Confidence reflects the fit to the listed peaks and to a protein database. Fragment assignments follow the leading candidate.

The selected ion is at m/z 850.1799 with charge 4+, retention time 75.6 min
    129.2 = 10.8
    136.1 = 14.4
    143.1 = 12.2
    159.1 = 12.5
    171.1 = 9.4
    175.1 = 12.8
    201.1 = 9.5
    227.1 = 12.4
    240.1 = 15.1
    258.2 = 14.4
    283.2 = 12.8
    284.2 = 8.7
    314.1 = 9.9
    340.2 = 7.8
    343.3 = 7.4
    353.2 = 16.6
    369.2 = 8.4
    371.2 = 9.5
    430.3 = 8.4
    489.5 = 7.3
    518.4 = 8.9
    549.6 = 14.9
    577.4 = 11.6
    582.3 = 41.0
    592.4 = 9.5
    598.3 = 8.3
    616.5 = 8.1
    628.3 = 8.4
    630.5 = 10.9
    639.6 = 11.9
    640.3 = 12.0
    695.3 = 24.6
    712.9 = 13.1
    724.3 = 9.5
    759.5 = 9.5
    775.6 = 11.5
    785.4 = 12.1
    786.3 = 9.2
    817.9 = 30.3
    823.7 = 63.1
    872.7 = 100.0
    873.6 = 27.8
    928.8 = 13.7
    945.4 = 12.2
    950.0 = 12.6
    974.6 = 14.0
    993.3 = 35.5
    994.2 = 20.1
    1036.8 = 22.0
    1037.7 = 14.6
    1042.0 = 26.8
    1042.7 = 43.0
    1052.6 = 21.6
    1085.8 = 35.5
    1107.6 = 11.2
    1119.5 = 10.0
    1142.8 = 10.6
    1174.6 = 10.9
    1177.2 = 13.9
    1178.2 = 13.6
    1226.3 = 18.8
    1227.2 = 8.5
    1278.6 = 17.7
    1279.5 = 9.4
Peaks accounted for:
m/z 872.7: y15++
m/z 823.7: y15-H3PO4++ or y23-H3PO4+++
m/z 582.3: y15+++
m/z 993.3: y18-H3PO4++ or y17++
m/z 1085.8: y19++
m/z 817.9: y22+++
m/z 695.3: y18+++
m/z 1036.8: y19-H3PO4++
m/z 1226.3: y22++
m/z 353.2: b4-H2O
m/z 240.1: b3-H2O
m/z 258.2: b3
m/z 175.1: y1
m/z 143.1: a2
m/z 1174.6: y10
m/z 724.3: y19+++
m/z 371.2: b4
m/z 171.1: b2
m/z 518.4: b5
m/z 343.3: a4
m/z 489.5: y8++
Assignment: AVSLFSLNDPALSPEIPPAHS[Phospho]PVHSHLSLER (probable, 85%) / AVSLFSLNDPALSPEIPPAHSPVHSHLS[Phospho]LER (unlikely, 5%)
Same sequence; the site is what is uncertain.
Modifications: phosphorylation on S21 | Molecular formula: C149H234N41O48P | Theoretical neutral mass: 3396.6868 Da | Mass error: +1.1 ppm | Matched intensity: 47% | Cleavages seen: 11 of 30 | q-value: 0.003 | From protein: Signal-induced proliferation-associated 1-like protein 3 (Sipa1l3, G3X9J0) | Residues: 1660-1690 | Order not fixed by the main ion series: A1-V2, S6-D9, P10-L12, P14-I16, P17-S21, P22-V23, H24-E30

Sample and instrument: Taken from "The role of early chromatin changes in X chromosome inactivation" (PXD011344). Taxonomy: Mus musculus. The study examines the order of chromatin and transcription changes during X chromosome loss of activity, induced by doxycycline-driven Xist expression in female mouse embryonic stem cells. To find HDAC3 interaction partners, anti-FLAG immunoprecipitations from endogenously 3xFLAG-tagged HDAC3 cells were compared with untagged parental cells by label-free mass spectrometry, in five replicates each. Recorded for this sample: strain: TX1072 female embryonic stem cell line or derived clone; material: embryonic stem cell nuclear extract; extract: anti-FLAG immunoprecipitation, on-bead digest. Protease used: trypsin. Fragment spectra were generated by HCD and measured on Orbitrap Fusion. Low-resolution MS/MS; allow 0.5 m/z on fragment masses.